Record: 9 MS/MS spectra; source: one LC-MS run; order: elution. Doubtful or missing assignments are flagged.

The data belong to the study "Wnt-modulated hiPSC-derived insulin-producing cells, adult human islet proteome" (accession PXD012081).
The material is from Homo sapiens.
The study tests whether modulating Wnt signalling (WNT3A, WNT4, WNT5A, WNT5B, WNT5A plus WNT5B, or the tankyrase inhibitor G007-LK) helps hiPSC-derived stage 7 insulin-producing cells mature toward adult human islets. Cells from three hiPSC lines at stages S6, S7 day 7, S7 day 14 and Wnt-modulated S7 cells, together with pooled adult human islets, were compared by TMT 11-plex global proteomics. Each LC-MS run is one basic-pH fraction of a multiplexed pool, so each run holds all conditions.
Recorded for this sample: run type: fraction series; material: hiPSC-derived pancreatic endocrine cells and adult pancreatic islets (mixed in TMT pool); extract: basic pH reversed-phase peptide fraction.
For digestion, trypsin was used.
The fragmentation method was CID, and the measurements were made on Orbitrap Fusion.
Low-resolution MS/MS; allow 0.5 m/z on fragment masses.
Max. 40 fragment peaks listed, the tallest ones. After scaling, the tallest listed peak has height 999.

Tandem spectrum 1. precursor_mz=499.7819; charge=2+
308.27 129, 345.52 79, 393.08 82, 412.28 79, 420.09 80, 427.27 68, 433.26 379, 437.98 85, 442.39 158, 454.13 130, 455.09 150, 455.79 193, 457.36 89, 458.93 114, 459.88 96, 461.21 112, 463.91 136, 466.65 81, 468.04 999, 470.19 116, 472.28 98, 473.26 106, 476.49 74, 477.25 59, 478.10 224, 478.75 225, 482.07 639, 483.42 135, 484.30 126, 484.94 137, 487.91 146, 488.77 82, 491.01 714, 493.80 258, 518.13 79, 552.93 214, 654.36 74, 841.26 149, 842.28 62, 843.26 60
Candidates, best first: no reliable match

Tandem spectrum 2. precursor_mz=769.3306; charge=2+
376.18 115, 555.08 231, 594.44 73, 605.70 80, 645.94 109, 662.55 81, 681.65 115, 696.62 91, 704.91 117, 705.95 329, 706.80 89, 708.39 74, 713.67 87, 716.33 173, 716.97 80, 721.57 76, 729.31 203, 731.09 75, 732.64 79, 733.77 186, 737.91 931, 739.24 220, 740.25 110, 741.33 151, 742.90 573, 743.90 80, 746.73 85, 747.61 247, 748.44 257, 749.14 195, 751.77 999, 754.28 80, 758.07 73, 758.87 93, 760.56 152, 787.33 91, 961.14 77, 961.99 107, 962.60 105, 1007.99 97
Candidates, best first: unknown

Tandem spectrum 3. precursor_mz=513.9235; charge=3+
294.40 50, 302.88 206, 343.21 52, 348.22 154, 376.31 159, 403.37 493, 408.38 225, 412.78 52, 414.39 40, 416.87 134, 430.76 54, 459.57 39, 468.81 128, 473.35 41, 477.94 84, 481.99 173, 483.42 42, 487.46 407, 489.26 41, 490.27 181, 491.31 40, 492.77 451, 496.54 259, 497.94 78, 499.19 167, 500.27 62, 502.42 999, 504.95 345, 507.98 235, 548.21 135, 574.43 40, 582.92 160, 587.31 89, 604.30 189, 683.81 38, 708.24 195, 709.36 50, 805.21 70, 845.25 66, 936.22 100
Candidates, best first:
1) (tmt)-M(ox)TDDPMNNK(tmt) [very strong, 99%]
Modifications: a TMT 6/10/11-plex tag on the N-terminus, oxidation on M1 and a TMT 6/10/11-plex tag on K9
Calculated mass: 1538.7475 Da
Error: +0.8 ppm
Bonds covered: 5 of 8
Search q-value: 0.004
Protein's organism: Homo sapiens
Order taken from the database: M1-D4
Interpreted peaks:
m/z 302.88: y3(2+)
m/z 376.31: y1
m/z 403.37: b5(2+)
m/z 416.87: y5(2+)
m/z 468.81: b6(2+)
m/z 473.35: y2-NH3
m/z 490.27: y2
m/z 491.31: y2 isotope
m/z 507.98: precursor-H2O(3+)
m/z 582.92: b8(2+)
m/z 587.31: y3-NH3
m/z 604.30: y3
m/z 708.24: b4
m/z 709.36: b4 isotope
m/z 805.21: b5
m/z 936.22: b6

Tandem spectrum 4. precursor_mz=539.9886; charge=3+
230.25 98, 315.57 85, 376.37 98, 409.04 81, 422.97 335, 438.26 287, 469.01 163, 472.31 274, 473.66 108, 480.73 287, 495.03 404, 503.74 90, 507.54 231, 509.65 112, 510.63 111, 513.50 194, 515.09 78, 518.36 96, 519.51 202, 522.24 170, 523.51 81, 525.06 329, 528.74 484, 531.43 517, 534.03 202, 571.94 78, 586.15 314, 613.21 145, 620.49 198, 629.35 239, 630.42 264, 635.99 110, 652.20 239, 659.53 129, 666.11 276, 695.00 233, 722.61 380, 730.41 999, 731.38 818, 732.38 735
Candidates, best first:
1) (tmt)-AK(tmt)GEVLNC(cam)LR [strong, 85%]
2) none of these [very weak, 15%]
Modifications: a TMT 6/10/11-plex tag on the N-terminus, a TMT 6/10/11-plex tag on K2 and carbamidomethylation on C8
Calculated mass: 1616.9438 Da
Error: +0.1 ppm
Bonds covered: 7 of 9
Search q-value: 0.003
Protein's organism: Homo sapiens
Order taken from the database: G3-E4, V5-L6
Interpreted peaks:
m/z 422.97: b4(2+)
m/z 480.73: y8(2+)
m/z 528.74: b6(2+)
m/z 534.03: precursor-H2O(3+)
m/z 586.15: b7(2+)
m/z 630.42: a2
m/z 659.53: y9(2+)
m/z 666.11: b8(2+)
m/z 722.61: b9(2+)

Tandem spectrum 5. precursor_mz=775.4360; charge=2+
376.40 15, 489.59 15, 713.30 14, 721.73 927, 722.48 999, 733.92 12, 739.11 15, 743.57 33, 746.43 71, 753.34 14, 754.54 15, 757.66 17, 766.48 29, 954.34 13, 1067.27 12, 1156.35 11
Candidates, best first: no reliable match

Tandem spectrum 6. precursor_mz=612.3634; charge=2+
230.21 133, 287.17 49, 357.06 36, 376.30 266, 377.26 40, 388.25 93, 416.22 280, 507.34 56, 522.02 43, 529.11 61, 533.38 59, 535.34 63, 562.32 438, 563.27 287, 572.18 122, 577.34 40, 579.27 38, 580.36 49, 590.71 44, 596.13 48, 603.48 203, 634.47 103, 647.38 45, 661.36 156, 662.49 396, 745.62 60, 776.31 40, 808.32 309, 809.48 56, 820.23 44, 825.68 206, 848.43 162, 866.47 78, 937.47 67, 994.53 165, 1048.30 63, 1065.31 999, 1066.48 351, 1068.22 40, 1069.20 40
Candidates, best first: no confident match

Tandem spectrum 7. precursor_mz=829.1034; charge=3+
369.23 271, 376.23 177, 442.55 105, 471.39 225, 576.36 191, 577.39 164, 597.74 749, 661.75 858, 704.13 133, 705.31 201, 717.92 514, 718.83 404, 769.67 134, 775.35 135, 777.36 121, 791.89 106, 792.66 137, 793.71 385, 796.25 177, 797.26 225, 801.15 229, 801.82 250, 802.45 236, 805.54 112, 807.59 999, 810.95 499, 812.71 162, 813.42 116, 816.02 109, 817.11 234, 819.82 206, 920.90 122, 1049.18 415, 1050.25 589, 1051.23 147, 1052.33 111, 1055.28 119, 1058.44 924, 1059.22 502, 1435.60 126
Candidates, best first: no peptide assigned

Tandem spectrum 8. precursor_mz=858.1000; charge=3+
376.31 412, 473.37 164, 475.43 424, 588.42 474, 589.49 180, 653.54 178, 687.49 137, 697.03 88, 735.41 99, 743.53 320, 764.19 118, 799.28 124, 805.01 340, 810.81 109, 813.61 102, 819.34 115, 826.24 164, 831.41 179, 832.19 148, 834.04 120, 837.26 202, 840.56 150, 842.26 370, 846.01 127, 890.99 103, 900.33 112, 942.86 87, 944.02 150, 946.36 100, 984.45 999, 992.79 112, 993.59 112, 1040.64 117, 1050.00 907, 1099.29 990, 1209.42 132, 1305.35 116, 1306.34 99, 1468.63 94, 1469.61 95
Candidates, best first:
1) (tmt)-YC(cam)GSGPPEEVYSAGDSVLVK(tmt) [strong, 90%]
Modifications: a TMT 6/10/11-plex tag on the N-terminus, carbamidomethylation on C2 and a TMT 6/10/11-plex tag on K20
Calculated mass: 2571.2933 Da
Error: -5.9 ppm
Bonds covered: 9 of 19
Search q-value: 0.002
Protein's organism: Homo sapiens
Order taken from the database: Y1-V10, S12-A13
Interpreted peaks:
m/z 376.31: y1
m/z 475.43: y2
m/z 588.42: y3
m/z 589.49: y3 isotope
m/z 653.54: b10(2+)
m/z 687.49: y4
m/z 805.01: b13-H2O(2+)
m/z 842.26: b14(2+)
m/z 890.99: b15-H2O(2+)
m/z 900.33: b15(2+)
m/z 946.36: y7
m/z 992.79: b17(2+)
m/z 1040.64: b18-H2O(2+)
m/z 1099.29: b19(2+)
m/z 1468.63: b11
m/z 1469.61: b11 isotope

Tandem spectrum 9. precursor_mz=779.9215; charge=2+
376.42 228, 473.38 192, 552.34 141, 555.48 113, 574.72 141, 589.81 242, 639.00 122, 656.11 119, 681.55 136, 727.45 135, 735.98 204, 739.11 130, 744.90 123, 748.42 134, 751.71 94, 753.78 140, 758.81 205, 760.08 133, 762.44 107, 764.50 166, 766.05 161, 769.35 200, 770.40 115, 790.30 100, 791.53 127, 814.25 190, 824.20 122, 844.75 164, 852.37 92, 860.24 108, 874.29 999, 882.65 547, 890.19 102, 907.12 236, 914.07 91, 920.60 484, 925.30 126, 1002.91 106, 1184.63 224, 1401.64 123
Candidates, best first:
1) (tmt)-GYFGDIWDK(tmt) [very weak, 25%]
2) none of these [moderate, 75%]
Interpreted peaks:
m/z 376.42: y1
m/z 555.48: y7(2+)
m/z 769.35: b5
m/z 770.40: b5 isotope
m/z 882.65: b6